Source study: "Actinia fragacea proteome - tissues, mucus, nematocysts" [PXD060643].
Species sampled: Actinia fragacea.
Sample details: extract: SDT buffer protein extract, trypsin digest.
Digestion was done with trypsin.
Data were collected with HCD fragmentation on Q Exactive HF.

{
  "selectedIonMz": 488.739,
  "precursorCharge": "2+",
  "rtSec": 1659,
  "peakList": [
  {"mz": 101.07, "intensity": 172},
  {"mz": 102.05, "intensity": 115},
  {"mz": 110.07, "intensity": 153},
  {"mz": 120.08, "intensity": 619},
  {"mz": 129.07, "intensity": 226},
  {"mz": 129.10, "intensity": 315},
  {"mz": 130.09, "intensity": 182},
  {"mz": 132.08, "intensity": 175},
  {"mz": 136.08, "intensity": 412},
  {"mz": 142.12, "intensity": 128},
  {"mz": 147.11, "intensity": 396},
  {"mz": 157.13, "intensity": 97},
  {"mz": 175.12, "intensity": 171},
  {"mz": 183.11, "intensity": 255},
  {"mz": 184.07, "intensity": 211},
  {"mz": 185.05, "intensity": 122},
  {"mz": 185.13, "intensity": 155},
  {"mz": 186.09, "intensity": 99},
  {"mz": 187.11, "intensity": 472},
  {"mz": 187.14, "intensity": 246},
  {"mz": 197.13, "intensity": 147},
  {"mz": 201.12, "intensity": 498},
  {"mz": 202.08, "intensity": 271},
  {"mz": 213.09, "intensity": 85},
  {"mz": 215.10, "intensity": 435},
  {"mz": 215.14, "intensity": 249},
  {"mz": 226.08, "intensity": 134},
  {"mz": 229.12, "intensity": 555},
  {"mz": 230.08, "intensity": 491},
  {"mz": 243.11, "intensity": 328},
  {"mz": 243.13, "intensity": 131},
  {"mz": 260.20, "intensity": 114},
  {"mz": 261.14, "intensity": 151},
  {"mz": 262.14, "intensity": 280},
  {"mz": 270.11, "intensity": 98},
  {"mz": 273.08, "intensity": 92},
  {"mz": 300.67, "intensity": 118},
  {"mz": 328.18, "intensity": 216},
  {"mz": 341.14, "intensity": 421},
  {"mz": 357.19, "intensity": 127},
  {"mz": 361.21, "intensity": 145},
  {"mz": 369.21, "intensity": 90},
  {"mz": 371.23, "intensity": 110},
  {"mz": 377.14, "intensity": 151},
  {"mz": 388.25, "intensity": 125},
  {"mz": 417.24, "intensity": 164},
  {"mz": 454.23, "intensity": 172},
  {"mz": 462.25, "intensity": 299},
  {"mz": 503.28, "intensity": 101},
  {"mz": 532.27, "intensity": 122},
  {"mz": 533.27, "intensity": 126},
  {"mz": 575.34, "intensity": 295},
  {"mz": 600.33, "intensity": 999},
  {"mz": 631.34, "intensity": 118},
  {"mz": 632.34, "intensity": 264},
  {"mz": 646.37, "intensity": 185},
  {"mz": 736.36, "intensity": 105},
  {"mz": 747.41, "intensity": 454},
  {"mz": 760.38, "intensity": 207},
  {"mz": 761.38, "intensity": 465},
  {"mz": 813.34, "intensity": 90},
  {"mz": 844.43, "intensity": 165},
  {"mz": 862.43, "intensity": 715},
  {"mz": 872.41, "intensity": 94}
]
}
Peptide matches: {"NDFPDQIK": "near certain"}
Modified residues: none
Elemental formula: C43H65N11O15
Monoisotopic mass: 975.4662 Da
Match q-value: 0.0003
From protein: Ras-related protein Rab-7a (LOC116301417, A0A6P8IIF8)
Precursor neutral mass: 975.463 Da
Matched peaks: 101.07 [Q immonium], 120.08 [F immonium], 129.10 [y1-H2O], 130.09 [y1-NH3], 147.11 [y1], 202.08 [a2], 230.08 [b2], 260.20 [y2], 300.67 [y5++], 341.14 [int(PDQ)], 371.23 [y3-NH3], 377.14 [b3], 388.25 [y3], 454.23 [int(PDQI)], 503.28 [y4], 600.33 [y5], 813.34 [b7-NH3], 862.43 [y7]